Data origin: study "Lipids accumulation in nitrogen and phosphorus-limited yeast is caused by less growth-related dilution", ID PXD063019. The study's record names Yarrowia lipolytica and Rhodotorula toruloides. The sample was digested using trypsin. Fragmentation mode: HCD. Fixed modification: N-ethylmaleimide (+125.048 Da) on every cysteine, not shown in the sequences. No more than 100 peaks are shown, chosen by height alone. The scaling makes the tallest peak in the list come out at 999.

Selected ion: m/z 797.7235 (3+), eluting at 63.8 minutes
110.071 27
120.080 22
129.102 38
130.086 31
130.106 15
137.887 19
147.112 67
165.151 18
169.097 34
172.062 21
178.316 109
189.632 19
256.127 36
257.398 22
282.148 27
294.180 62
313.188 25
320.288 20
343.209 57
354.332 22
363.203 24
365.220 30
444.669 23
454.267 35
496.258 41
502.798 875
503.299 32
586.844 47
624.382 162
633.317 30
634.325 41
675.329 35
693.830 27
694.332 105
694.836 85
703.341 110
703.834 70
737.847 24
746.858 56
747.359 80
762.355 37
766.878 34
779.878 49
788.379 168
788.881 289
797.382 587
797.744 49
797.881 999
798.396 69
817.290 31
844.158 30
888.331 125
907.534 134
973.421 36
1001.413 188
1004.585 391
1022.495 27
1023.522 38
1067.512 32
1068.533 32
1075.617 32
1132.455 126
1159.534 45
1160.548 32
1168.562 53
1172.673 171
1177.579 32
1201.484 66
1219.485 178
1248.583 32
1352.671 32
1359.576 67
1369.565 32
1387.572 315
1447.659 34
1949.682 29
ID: ERDDEGDAIMSPAPPSVPAIPAR (very likely, 90%)
Elemental formula: C101H163N29O36S | Monoisotopic mass: 2390.1536 Da | Precursor error: -2.1 ppm | Share of listed intensity explained: 44% | Source protein: HECT-type E3 ubiquitin transferase (FGENESH: predicted gene_14.63, A0A0K3CPM7) | Organism: Rhodotorula toruloides | Neutral mass: 2390.149 Da | Residues whose order the peaks leave open: E1-D7, P15-V17, P18-I20, P21-R23
Interpreted peaks: y(3) 343.209; y(6) 624.382; y(9) 907.534; y(9)++ 454.267; y(10) 1004.585; y(10)++ 502.798; y(11) 1075.617; y(12) 1172.673; y(12)++ 586.844; b(7) 817.290; b(8) 888.331; b(8)++ 444.669; b(9) 1001.413; b(10) 1132.455; b(11) 1219.485; b(13) 1387.572; b(11)-H2O 1201.484; b(13)-H2O 1369.565; a(9) 973.421; a(13) 1359.576; internal-PA 169.097; internal-SPA 256.127; internal-PAPP 363.203; y(10)++ isotope 503.299